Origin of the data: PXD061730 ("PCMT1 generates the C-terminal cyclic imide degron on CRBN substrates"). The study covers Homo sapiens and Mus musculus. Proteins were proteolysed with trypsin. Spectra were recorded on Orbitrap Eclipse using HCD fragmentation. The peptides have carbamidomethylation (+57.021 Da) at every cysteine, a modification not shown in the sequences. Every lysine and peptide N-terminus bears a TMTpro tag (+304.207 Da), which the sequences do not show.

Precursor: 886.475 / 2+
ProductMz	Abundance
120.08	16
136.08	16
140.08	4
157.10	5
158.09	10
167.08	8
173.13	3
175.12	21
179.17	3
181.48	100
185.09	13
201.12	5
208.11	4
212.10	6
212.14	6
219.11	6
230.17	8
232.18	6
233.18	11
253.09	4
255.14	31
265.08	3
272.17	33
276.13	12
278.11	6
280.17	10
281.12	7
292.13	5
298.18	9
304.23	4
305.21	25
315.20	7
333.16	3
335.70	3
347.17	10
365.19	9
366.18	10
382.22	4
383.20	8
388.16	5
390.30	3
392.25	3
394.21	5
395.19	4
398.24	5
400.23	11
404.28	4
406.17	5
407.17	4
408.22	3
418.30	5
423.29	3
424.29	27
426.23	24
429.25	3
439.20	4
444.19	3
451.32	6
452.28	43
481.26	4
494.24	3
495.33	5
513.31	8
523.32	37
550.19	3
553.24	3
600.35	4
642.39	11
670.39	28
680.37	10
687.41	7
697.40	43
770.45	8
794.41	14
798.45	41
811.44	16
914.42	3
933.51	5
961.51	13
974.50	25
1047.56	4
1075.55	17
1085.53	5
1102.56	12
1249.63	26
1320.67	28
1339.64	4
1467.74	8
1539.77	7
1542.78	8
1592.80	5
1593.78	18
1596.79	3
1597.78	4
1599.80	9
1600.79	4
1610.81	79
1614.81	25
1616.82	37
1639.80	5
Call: FAFQYNPSLQPR - almost certain
Modified residues: only the fixed ones; Theoretical neutral mass: 1770.9378 Da; Matched intensity: 60%; Cleavages seen: 11 of 11; Neutral mass: 1770.935 Da; Stretches of unproven order: none
Peak assignments: b1 = 452.28 | y6 = 697.40 | b4 = 798.45 | b2 = 523.32 | y2 = 272.17 | y2-17 = 255.14 | b3 = 670.39 | y11 = 1320.67 | a1 = 424.29 | y10 = 1249.63 | tag ion = 305.21 | y8 = 974.50 | int. PSLQ = 426.23 | y1 = 175.12 | b6 = 1075.55 | Imm-Y = 136.08 | y7 = 811.44 | Imm-F = 120.08 | y7-17 = 794.41 | b5 = 961.51 | int. PS = 185.09 | y9 = 1102.56 | int. FQ = 276.13 | y3 = 400.23 | a3 = 642.39 | y6-17 = 680.37 | int. AFQ = 347.17 | int. PSL-18 = 280.17 | y1-17 = 158.09 | int. PSL = 298.18 | a4 = 770.45 | int. PS-18 = 167.08 | y4 = 513.31 | y3-17 = 383.20 | int. AF = 219.11 | int. NP = 212.10 | int. YN = 278.11 | y9-17 = 1085.53 | int. PS-28 = 157.10 | a5 = 933.51 | a2 = 495.33 | int. QYN = 406.17 | int. SL = 201.12 | int. QY = 292.13 | int. FQY = 439.20 | y3-18 = 382.22 | a6 = 1047.56 | y5 = 600.35 | int. FQYN = 553.24 | int. SL-28 = 173.13